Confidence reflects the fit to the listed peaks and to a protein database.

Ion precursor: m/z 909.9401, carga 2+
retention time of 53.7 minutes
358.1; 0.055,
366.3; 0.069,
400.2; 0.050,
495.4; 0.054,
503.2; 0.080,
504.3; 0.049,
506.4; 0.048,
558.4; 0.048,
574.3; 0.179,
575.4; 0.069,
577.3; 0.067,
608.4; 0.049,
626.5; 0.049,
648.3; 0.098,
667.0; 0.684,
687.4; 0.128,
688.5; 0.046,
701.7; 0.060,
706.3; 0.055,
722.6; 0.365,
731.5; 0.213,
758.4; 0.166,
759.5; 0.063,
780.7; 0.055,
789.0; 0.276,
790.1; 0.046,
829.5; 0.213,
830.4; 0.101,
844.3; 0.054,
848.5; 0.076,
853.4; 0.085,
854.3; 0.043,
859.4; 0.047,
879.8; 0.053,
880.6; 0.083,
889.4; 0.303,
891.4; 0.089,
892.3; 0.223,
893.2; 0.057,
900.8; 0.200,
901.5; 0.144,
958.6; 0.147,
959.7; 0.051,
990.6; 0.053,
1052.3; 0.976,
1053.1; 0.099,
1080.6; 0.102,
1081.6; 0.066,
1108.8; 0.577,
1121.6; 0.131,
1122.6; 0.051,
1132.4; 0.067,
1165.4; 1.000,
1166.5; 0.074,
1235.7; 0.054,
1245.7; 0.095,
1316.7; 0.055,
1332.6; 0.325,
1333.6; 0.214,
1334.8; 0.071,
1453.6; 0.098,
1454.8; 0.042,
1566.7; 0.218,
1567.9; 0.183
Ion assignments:
- 366.3: y3 +LPH
- 503.2: y4 +H
- 574.3: y5 +A
- 687.4: y6 +L
- 758.4: y7 +A
- 829.5: y8 +A
- 958.6: y9 +E
- 1121.6: y10 +Y
- 1235.7: y11 +N
- 1332.6: y12 +P
- 667.0: y12^2
- 731.5: y13^2 +E
- 789.0: y14^2 +D
- 853.4: y15^2 +E
- 358.1: b3 +IED
- 1132.4: b10
- 1245.7: b11 +L
- 1316.7: b12 +A
- 1453.6: b13 +H
- 1566.7: b14 +L
- 722.6: y13-18^2
- 844.3: b7-17
- 900.8: precursor-18^2
- 575.4: y5 M+1
- 688.5: y6 M+1
- 759.5: y7 M+1
- 830.4: y8 M+1
- 959.7: y9 M+1
- 1122.6: y10 M+1
- 1333.6: y12 M+1
- 1567.9: b14 M+1
Likeliest peptide: IEDEPNYEAALAHLPH
Conf.: near certain, 99%
Close rivals: none
Molecular formula: C81H119N21O27; Intensity explained: 49%; Backbone bonds with an ion: 14 of 15; From protein: Thiol peroxidase (tpx, A0A1E7YY68); Organism: Acidithiobacillus caldus; Measured neutral mass: 1817.866 Da; Order not fixed by the main ion series: P15-H16

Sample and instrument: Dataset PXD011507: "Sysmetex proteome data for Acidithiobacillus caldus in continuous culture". organism=Acidithiobacillus caldus. Sample details: strain: DSM 8584; genome: GCF_000175575.2; setting: axenic continuous culture, 38 °C; medium: Mackintosh basal salt medium with 5 mM potassium tetrathionate, pH 2.0. Digestion of the proteins employed trypsin. Recorded with CID fragmentation (instrument: LTQ Orbitrap Elite). Fragment masses are of low resolution, good to about 0.5 m/z.